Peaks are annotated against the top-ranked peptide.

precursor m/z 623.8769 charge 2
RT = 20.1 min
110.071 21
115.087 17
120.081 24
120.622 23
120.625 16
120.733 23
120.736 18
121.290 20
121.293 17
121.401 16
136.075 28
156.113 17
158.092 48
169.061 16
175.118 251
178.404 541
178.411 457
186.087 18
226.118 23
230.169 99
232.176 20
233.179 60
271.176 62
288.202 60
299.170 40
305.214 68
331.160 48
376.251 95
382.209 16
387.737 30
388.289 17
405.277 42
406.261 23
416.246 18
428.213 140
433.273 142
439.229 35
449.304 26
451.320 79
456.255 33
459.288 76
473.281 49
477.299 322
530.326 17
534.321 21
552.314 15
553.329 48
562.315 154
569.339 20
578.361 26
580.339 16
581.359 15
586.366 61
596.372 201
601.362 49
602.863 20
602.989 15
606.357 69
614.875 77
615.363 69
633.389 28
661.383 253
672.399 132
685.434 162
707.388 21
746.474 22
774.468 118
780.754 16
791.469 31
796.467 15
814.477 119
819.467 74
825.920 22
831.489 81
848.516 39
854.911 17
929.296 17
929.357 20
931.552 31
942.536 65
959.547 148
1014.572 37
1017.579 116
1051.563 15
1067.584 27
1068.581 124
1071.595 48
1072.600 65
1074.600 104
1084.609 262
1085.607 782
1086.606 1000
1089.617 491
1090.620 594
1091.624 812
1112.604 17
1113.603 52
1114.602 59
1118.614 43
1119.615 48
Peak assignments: y1 +R = 175.118 | y2 +L = 288.202 | y4 +GQ = 473.281 | y5 +L = 586.366 | y6 +V = 685.434 | y7 +E = 814.477 | b1 +(tmtpro)-Q = 433.273 | b2 +E = 562.315 | b3 +V = 661.383 | b4 +L = 774.468 | b5 +G = 831.489 | b6 +Q = 959.547 | y1-NH3 = 158.092 | y2-NH3 = 271.176 | y4-NH3 = 456.255 | y5-NH3 = 569.339 | y7-H2O = 796.467 | a1 = 405.277 | a2 = 534.321 | a3 = 633.389 | a4 = 746.474 | a6 = 931.552 | precursor-H2O 2+ = 614.875 | precursor-NH3 2+ = 615.363 | int. LGQ = 299.170 | whole tag = 305.214
Matches:
* (tmtpro)-QEVLGQLR: secure
Monoisotopic mass: 1245.7366 Da; Precursor mass error: +2.1 ppm; Intensity explained: 21%; Bond coverage: 7 of 7; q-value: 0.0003; Taxon: Homo sapiens; Residues the ladder does not order: none

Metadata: Sample from Homo sapiens. Cleaved with trypsin. For these measurements the instrument was Orbitrap Fusion Lumos and fragmentation was done by HCD.